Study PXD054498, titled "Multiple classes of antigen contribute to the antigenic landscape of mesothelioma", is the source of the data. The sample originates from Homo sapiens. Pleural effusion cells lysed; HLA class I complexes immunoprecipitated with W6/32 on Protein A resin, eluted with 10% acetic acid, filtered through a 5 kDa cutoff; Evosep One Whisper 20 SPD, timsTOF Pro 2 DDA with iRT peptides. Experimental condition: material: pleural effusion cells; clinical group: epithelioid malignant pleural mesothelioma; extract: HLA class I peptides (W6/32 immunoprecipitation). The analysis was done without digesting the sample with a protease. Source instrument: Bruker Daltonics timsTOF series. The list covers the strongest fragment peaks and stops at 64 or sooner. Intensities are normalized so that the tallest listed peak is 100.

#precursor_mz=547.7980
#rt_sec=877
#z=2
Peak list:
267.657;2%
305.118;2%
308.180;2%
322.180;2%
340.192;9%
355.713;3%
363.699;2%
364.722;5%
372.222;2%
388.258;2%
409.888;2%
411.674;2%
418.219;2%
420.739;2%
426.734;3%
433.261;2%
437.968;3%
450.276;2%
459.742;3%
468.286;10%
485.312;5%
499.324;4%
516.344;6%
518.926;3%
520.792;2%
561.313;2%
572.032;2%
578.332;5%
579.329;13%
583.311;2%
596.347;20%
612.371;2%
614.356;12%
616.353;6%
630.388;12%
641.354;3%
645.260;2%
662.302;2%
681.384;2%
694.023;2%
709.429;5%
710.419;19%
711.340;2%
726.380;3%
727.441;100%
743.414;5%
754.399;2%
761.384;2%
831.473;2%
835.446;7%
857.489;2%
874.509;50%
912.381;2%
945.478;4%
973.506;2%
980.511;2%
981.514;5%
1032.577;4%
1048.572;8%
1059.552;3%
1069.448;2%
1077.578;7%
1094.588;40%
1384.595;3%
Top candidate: GYFPNKKQL [high]
Mods: none; Formula: C52H79N13O13; Precursor mass error: -9.7 ppm; Intensity explained: 65%; Cleavages seen: 6 of 8; Protein match: DNA repair protein RAD50 (RAD50, Q92878); Observed mass: 1093.581 Da; Order not shown by the fragments: G1-Y2, Q8-L9
Interpreted peaks:
m/z 340.19: PNK internal
m/z 355.71: y6-NH3^2
m/z 388.26: y3
m/z 418.22: b7^2
m/z 468.29: PNKK internal
m/z 499.32: y4-NH3
m/z 516.34: y4
m/z 596.35: PNKKQ internal
m/z 630.39: y5
m/z 710.42: y6-NH3
m/z 727.44: y6
m/z 835.45: b7
m/z 857.49: y7-NH3
m/z 874.51: y7
m/z 945.48: b8-H2O
m/z 1094.59: parent